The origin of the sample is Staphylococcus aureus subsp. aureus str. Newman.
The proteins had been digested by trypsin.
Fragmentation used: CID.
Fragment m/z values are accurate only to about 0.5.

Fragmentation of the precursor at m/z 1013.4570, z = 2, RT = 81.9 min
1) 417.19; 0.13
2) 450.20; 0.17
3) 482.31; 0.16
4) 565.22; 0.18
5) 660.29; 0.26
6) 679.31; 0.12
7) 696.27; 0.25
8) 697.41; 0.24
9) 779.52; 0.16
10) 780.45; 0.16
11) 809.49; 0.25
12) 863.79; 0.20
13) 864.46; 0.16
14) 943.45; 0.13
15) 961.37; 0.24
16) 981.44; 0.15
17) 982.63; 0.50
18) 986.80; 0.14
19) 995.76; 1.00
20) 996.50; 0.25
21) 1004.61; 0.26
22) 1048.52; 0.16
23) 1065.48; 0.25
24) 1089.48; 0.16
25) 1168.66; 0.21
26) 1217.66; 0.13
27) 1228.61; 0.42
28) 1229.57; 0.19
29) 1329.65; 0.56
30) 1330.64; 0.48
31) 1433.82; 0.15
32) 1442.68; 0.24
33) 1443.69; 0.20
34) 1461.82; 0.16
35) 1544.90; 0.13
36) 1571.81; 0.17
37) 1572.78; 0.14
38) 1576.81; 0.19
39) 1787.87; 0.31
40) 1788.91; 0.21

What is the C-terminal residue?
K (lysine).

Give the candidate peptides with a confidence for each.
HTTDELTYQQLMDESSK
Assignment confidence: 99%

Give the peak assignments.
450.20 (y4); 565.22 (y5); 679.31 (b6-H2O or y6-NH3); 696.27 (y6); 780.45 (b7-H2O); 809.49 (y7); 943.45 (b8-H2O); 961.37 (b8); 1004.61 (precursor-H2O++); 1048.52 (y9-NH3); 1065.48 (y9); 1089.48 (b9); 1217.66 (b10); 1228.61 (y10); 1229.57 (y10 13C); 1329.65 (y11); 1442.68 (y12); 1461.82 (b12); 1571.81 (y13); 1572.78 (y13 13C); 1576.81 (b13); 1787.87 (y15); 1788.91 (y15 13C)

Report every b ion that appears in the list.
b8, b9, b10, b12 and b13.

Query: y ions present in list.
y4, y5, y6, y7, y9, y10, y11, y12, y13 and y15.